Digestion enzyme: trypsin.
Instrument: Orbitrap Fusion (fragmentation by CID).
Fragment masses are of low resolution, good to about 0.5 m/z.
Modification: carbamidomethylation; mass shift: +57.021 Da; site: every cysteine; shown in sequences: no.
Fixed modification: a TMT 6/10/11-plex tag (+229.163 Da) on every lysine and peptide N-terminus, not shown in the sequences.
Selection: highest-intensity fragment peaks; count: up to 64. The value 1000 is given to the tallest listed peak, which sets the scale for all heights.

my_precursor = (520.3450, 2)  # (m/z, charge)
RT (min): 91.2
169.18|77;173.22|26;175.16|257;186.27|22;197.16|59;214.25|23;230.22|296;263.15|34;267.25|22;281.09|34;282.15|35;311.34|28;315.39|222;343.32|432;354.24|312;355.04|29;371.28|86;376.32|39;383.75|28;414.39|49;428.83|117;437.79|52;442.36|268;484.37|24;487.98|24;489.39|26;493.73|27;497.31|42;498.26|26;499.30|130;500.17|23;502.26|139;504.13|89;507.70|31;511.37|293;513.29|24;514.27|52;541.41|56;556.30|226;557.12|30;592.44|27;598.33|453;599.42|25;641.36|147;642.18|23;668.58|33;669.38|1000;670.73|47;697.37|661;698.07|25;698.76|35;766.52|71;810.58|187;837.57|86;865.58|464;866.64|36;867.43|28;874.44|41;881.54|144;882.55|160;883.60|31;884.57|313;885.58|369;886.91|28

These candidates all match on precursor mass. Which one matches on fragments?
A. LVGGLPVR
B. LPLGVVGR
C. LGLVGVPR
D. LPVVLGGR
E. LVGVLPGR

Choice A, LVGGLPVR. b and y ions with a match: 13 for A, 4 for B, 8 for C, 4 for D and 8 for E.

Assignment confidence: 99%
Peak assignments:
y1 175.16
a1 315.39
b1 343.32
y3-NH3 354.24
y3-NH3 iso1 355.04
y3 371.28
a2 414.39
b2 442.36
y4 484.37
b3 499.30
b3 iso1 500.17
prec-H2O²⁺ 511.37
y5 541.41
b4 556.30
b4 iso1 557.12
y6 598.33
y6 iso1 599.42
a5 641.36
b5 669.38
y7 697.37
b6 766.52
a7 837.57
b7 865.58
b7 iso1 866.64